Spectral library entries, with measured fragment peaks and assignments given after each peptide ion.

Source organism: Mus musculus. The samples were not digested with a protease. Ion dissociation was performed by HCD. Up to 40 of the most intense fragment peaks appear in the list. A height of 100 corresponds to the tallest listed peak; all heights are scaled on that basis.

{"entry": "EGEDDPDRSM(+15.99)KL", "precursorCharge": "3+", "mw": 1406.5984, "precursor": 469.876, "mz": [102.056,129.103,130.050,132.102,141.066,159.077,169.061,184.074,185.056,187.072,219.102,227.067,255.085,255.171,260.198,270.109,293.139,298.104,311.150,323.136,325.687,329.160,334.181,366.180,375.185,383.201,395.121,399.728,422.722,431.728,457.241,489.241,492.138,514.756,546.755,570.271,602.271,611.276,639.786,731.352], "h": [40,30,15,6,26,9,44,11,6,13,5,5,10,8,7,9,8,12,17,5,6,11,15,23,11,7,8,30,6,100,6,20,5,9,28,5,10,5,7,6], "assignment": ["a1","","","y1","","a2","b2-H2O","","","b2","","","","","y2","","","b3-H2O","","","y5^2","","","","","y6^2","","y7-CH4SO^2","y7-H2O^2","y7^2","y8-CH4SO^2","y8^2","","y9-CH4SO^2","y9^2","","y10-H2O^2","y10^2","y11^2","int PDRSM(+15.99)K"]}
How sure: confident

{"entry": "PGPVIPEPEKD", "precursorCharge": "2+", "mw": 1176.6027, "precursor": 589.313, "mz": [120.081,129.066,129.103,136.076,145.061,148.061,155.082,169.086,169.134,177.128,190.054,194.155,197.129,207.081,215.140,227.103,235.075,235.108,254.151,262.141,271.166,273.091,273.182,310.213,323.209,337.090,351.204,355.199,382.144,400.155,436.293,449.253,464.288,488.237,507.193,512.273,525.203,714.332,827.417,1080.560], "h": [8,14,29,7,10,7,20,9,14,10,71,8,25,16,9,13,43,7,7,13,14,10,100,8,19,34,36,16,25,35,14,7,27,40,7,16,8,64,16,17], "assignment": ["","","","","","","b2","","","","","","","","","","","","int GPV","y2","","","","int PVI","a4","","b4","int PEK","","","a5","","b5","y4","","y9^2","","y6","y7","y10"]}
How sure: confident

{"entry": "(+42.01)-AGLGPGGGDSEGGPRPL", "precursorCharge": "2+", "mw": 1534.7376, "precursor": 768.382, "mz": [101.072,102.056,110.072,120.082,127.087,129.103,130.051,132.103,136.076,143.118,155.082,169.087,169.098,171.077,183.150,184.074,212.104,213.088,226.120,228.135,229.156,240.135,243.135,256.167,269.125,284.162,341.183,384.153,482.311,596.354,598.291,626.802,628.807,759.373,812.428,984.478,1041.500,1098.521,1195.575,1252.597], "h": [14,37,13,28,17,80,10,11,42,13,23,11,10,10,11,11,17,11,12,13,30,12,10,42,13,60,35,11,10,26,100,73,18,18,21,16,21,21,42,32], "assignment": ["","immonium E","","","int GP-CO","","","y1","","","int GP","","","b2","","","int GPG","","","int GLG","y2","","","a3","int GPGG","b3","b4","int PGGGD","y4","y6","y13^2","y14^2","","prec-H2O^2","y8","y10","y11","y12","y13","y14"]}
How sure: confident